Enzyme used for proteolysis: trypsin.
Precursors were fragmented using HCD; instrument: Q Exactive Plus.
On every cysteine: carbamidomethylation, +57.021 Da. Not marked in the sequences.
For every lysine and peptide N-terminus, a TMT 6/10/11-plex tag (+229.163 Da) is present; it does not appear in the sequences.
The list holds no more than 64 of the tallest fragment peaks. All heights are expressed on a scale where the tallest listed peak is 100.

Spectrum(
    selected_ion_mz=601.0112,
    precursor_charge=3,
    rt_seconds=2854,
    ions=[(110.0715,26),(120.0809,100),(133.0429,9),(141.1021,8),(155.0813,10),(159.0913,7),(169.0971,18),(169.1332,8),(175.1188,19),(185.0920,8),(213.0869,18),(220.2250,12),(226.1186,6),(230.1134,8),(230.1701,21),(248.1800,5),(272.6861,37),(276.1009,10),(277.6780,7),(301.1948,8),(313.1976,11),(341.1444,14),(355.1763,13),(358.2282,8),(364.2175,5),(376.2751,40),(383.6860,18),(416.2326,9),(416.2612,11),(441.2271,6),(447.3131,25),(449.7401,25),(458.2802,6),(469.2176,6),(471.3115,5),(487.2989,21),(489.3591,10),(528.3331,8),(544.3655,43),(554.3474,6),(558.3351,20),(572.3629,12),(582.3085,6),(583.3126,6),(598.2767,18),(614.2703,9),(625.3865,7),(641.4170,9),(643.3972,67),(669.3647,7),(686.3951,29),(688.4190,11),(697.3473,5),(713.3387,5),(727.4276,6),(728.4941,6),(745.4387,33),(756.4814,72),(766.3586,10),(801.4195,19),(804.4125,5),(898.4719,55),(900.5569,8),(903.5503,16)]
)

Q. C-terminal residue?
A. It is arginine (R).

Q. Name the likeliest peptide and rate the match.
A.
- QLTALFPDQAAGLAR (prob. 0.99)

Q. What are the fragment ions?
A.
| m/z | ion |
|---|---|
| 175.12 | y1 |
| 416.26 | y4 |
| 487.30 | y5 |
| 558.34 | y6 |
| 686.40 | y7 |
| 801.42 | y8 |
| 898.47 | y9 |
| 449.74 | y9^2 |
| 358.23 | b1 |
| 471.31 | b2 |
| 572.36 | b3 |
| 643.40 | b4 |
| 756.48 | b5 |
| 903.55 | b6 |
| 669.36 | y7-17 |
| 441.23 | y9-17^2 |
| 554.35 | b3-18 |
| 625.39 | b4-18 |
| 544.37 | a3 |
| 185.09 | PD-28 internal |
| 213.09 | PD internal |
| 341.14 | PDQ internal |
| 120.08 | imm F |
| 230.17 | tag ion |

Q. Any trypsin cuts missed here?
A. It has none.

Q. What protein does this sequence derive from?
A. NAD(P)/FAD-dependent oxidoreductase (E8L03_11200, A0ABX6NGR4), residues 167 to 181 (other genes whose proteins hold it: 1).

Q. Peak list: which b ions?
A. b1, b2, b3, b4, b5 and b6.